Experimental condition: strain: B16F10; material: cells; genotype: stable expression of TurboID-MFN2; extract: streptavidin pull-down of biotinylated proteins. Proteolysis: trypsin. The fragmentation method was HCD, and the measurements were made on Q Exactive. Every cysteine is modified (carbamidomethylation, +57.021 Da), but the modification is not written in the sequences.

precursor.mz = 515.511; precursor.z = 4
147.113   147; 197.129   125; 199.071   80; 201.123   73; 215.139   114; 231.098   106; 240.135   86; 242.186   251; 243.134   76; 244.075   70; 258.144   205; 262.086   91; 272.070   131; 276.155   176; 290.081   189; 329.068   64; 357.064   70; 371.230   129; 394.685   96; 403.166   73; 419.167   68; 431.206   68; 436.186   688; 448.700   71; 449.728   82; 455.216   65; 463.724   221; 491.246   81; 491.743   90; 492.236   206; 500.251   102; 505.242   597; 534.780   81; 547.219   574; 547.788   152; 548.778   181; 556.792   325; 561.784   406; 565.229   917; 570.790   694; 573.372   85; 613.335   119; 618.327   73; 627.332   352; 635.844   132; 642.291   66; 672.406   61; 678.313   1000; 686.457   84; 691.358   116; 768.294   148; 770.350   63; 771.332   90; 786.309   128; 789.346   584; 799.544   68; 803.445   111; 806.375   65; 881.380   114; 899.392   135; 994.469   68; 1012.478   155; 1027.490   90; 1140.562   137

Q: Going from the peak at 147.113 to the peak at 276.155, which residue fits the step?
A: The match is glutamate (E): gap 129.042, residue mass 129.043.

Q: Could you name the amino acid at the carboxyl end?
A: Lysine, i.e. K.

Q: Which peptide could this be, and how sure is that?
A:
1) LKEASEMHTLLQLECEK (0.99)

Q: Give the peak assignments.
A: 147.113 = y1, 197.129 = internal-TL-H2O, 215.139 = internal-TL, 242.186 = b2, 243.134 = internal-LE, 258.144 = y2-H2O, 262.086 = internal-EC-CO, 272.070 = internal-EC-H2O, 276.155 = y2, 290.081 = internal-EC, 371.230 = b3, 394.685 = y6-H2O++, 403.166 = internal-LEC, 436.186 = y3, 455.216 = y15++++, 463.724 = b8++, 505.242 = b9-H2O++, 547.219 = y4-H2O, 561.784 = b10-H2O++, 565.229 = y4, 570.790 = b10++, 618.327 = b11-H2O++, 627.332 = b11++, 678.313 = y5, 691.358 = b12++, 789.346 = y6-NH3, 806.375 = y6, 1027.490 = b9, 1140.562 = b10